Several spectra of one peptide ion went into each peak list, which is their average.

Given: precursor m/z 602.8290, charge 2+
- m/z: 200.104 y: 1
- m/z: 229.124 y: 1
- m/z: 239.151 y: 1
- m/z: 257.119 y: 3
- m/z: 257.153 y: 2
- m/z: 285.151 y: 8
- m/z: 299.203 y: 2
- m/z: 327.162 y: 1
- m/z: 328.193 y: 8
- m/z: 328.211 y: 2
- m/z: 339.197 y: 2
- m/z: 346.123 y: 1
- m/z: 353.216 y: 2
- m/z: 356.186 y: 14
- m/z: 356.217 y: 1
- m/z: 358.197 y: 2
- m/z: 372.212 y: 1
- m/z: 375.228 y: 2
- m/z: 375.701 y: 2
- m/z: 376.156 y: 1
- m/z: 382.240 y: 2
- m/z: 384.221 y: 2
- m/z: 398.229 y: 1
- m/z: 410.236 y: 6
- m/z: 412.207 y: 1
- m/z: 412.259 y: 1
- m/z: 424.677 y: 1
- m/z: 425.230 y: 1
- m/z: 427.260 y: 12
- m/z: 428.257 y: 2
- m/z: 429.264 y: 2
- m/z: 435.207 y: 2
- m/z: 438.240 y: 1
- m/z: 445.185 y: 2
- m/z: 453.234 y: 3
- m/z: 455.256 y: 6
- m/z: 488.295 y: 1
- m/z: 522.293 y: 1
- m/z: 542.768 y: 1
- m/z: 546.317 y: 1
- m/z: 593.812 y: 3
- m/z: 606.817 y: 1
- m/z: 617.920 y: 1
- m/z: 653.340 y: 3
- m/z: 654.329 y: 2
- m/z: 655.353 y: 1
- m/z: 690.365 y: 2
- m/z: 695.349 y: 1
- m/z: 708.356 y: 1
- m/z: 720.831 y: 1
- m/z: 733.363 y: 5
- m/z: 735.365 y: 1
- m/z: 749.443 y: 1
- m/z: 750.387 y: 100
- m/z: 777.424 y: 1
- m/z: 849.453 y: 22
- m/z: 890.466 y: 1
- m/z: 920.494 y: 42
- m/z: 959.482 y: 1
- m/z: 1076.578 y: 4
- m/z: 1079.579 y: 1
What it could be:
* GAGVAVPMFSIR - 99%
Formula: C54H89N15O14S | Theoretical neutral mass: 1203.6434 Da | Order not fixed by the main ion series: G1-A2, G3-V4, S10-R12
Identified fragments: 750.387 y6, 920.494 y8, 849.453 y7, 356.186 b5, 427.260 a6, 328.193 a5, 285.151 b4, 455.256 b6, 733.363 y6-NH3, 1076.578 y10, 593.812 prec-H2O²⁺, 653.340 y5, 257.153 a4, 375.228 y3, 428.257 a6 iso1, 358.197 y3-NH3, 375.701 y6²⁺, 425.230 y7²⁺, 522.293 y4

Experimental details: The sample was prepared from Zea mays. Note that fragmentation was by CID.